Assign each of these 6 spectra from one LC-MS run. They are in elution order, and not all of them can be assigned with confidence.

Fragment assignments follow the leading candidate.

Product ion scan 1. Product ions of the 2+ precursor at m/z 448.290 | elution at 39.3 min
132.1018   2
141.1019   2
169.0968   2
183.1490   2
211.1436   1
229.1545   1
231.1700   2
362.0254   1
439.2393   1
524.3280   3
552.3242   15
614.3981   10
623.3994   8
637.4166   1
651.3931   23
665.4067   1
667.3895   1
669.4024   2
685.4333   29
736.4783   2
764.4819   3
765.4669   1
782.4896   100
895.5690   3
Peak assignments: 132.10 is y(1), 231.17 is y(2), 614.40 is y(5), 685.43 is y(6), 782.49 is y(7), 211.14 is b(2), 552.32 is b(5), 665.41 is b(6), 764.48 is b(7), 765.47 is y(7)-NH3, 183.15 is a(2), 524.33 is a(5), 637.42 is a(6), 736.48 is a(7), 895.57 is precursor, 141.10 is int(PA-CO), 169.10 is int(PA), 439.24 is int(PANR), 651.39 is int(PANRIV)
Peptide call: IPANRIVL
How sure: 0.95
Backbone bonds with an ion: 6 of 7 | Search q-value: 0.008

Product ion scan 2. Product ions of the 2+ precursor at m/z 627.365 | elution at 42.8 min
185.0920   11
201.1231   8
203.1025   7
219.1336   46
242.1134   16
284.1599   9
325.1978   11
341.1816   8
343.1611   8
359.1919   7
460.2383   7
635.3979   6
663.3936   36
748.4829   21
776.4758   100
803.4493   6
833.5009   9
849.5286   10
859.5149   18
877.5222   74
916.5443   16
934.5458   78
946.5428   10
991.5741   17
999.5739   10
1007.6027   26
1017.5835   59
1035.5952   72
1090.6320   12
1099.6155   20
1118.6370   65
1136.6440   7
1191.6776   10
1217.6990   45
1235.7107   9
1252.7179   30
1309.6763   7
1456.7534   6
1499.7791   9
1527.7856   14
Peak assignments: 219.13 is y(2), 325.20 is b(3), 663.39 is b(7), 776.48 is b(8), 877.52 is b(9), 934.55 is b(10), 1035.60 is b(11), 1136.64 is b(12), 201.12 is y(2)-H2O, 359.19 is y(4)-H2O, 460.24 is y(5)-H2O, 859.51 is b(9)-H2O, 1017.58 is b(11)-H2O, 1118.64 is b(12)-H2O, 635.40 is a(7), 748.48 is a(8), 849.53 is a(9), 1007.60 is a(11), 185.09 is int(TT-H2O), 203.10 is int(TT)
Peptide call: APRPGALLTGTTV
How sure: 0.99
Backbone bonds with an ion: 7 of 12 | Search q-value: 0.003

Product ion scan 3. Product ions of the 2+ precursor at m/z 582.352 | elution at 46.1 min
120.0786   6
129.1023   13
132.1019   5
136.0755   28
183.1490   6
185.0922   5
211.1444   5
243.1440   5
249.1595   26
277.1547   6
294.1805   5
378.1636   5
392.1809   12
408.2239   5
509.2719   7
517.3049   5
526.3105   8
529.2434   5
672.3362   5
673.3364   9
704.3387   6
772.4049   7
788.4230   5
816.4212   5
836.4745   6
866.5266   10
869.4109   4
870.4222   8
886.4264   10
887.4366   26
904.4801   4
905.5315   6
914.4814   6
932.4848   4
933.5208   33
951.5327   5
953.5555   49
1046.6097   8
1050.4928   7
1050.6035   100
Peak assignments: 866.53 is y(7), 953.56 is y(8), 1050.60 is y(9), 211.14 is b(2), 933.52 is b(8), 1046.61 is b(9), 517.30 is y(9)-NH3++, 183.15 is a(2), 905.53 is a(8), 185.09 is int(PS), 120.08 is immonium F
Peptide call: LPSGFRKFLV
How sure: 0.95
Backbone bonds with an ion: 5 of 9 | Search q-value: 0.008

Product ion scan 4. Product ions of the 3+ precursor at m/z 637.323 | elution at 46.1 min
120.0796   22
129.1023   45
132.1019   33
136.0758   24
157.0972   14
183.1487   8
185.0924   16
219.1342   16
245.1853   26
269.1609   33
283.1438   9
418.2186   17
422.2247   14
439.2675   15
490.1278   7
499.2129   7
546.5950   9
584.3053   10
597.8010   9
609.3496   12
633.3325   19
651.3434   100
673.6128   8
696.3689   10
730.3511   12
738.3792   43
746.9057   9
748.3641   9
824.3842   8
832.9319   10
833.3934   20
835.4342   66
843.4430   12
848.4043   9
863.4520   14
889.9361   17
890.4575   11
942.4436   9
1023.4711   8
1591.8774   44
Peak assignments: 132.10 is y(1), 269.16 is y(2), 439.27 is y(4), 651.34 is y(6), 738.38 is y(7), 835.43 is y(8), 418.22 is y(8)++, 889.94 is b(17)++, 633.33 is y(6)-H2O, 157.10 is int(PS-CO), 185.09 is int(PS)
Peptide call: GLKQEVTCLCPSPDGLHL
How sure: 0.90
Backbone bonds with an ion: 6 of 17 | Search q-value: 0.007

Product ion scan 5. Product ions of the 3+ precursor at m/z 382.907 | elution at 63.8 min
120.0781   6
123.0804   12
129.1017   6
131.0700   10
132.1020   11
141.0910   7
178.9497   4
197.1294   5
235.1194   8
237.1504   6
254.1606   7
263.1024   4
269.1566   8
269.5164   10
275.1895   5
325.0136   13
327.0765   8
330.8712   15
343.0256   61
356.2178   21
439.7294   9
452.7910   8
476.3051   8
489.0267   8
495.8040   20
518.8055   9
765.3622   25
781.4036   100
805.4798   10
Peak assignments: no ion series assigned
Peptide call: no confident match

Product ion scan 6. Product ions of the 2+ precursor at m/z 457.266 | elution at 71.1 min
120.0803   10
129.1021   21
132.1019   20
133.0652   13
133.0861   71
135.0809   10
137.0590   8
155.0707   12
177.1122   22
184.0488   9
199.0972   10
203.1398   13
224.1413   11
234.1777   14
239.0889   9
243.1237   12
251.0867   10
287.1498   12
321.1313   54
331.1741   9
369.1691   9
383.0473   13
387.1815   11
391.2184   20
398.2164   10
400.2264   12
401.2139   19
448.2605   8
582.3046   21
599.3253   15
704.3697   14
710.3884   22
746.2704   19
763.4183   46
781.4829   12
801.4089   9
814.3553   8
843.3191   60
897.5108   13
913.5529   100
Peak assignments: no ion series assigned
Peptide call: unassigned

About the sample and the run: Organism: Homo sapiens. Recorded for this sample: strain: C1R.B*07:02; material: B-lymphoblastoid cells; genotype: transfected with HLA-B*07:02; treatment: uninfected; extract: HLA class I peptides immunopurified with W6/32 antibody; fraction: pool 8. A protease was not used on the sample before the peptides were measured. The mass spectrometer was Q Exactive.